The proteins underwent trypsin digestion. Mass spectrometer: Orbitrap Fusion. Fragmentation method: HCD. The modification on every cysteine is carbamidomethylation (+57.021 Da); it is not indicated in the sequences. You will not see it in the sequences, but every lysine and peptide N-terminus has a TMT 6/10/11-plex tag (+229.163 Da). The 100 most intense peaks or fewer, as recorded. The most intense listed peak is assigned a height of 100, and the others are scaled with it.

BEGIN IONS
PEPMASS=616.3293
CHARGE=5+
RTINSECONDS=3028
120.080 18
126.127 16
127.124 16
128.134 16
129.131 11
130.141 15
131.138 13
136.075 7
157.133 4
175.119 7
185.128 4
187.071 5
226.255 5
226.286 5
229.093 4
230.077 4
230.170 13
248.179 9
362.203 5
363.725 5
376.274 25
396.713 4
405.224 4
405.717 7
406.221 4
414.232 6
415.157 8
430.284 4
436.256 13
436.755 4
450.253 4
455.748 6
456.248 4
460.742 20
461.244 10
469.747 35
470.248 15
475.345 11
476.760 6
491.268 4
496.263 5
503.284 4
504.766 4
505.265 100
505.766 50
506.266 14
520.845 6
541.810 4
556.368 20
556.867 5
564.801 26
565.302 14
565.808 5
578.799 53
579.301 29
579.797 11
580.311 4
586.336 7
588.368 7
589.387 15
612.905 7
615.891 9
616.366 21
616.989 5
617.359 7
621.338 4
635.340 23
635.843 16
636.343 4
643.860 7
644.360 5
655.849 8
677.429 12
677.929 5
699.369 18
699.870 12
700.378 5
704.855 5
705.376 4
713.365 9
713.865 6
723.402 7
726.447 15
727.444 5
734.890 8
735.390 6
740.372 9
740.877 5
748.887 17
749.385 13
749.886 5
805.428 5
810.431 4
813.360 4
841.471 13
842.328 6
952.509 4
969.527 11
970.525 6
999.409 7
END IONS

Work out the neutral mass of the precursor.
3076.610 Da = 5 × (m/z − 1.00728).

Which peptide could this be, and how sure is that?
{"ALGDHSQAFLQAIADNNIQDHNVK": "99%"}

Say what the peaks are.
376.274 y1 | 475.345 y2 | 589.387 y3 | 726.447 y4 | 363.725 y4^2 | 841.471 y5 | 969.527 y6 | 541.810 y7^2 | 655.849 y9^2 | 713.365 y10^2 | 748.887 y11^2 | 805.428 y12^2 | 586.336 b4 | 723.402 b5 | 362.203 b5^2 | 810.431 b6 | 405.717 b6^2 | 469.747 b7^2 | 505.265 b8^2 | 578.799 b9^2 | 635.340 b10^2 | 699.369 b11^2 | 734.890 b12^2 | 952.509 y6-NH3 | 476.760 y6-NH3^2 | 704.855 y10-NH3^2 | 740.372 y11-NH3^2 | 396.713 b6-H2O^2 | 460.742 b7-H2O^2 | 496.263 b8-H2O^2 | 157.133 AI-CO internal | 185.128 AI internal | 187.071 AD internal | 229.093 NN internal | 230.077 DN internal | 415.157 ADNN internal | 120.080 immonium F | 230.170 tag ion | 126.127 reporter ion | 127.124 reporter ion | 128.134 reporter ion | 129.131 reporter ion | 130.141 reporter ion | 131.138 reporter ion | 406.221 b6^2 13C | 461.244 b7-H2O^2 13C | 470.248 b7^2 13C | 505.766 b8^2 13C | 506.266 b8^2 13C2 | 579.301 b9^2 13C | 579.797 b9^2 13C2 | 635.843 b10^2 13C | 636.343 b10^2 13C2 | 699.870 b11^2 13C | 700.378 b11^2 13C2 | 713.865 y10^2 13C | 727.444 y4 13C | 735.390 b12^2 13C | 740.877 y11-NH3^2 13C | 749.385 y11^2 13C | 749.886 y11^2 13C2 | 970.525 y6 13C

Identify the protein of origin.
Putative HERC2-like protein 3 (HERC2P3, Q9BVR0), residues 110 to 133; number of other genes with the same peptide: 1.

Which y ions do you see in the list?
y1, y2, y3, y4, y5, y6, y7, y9, y10, y11 and y12.

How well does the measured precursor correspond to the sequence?
The expected m/z is 616.3292, making the error +0.2 ppm.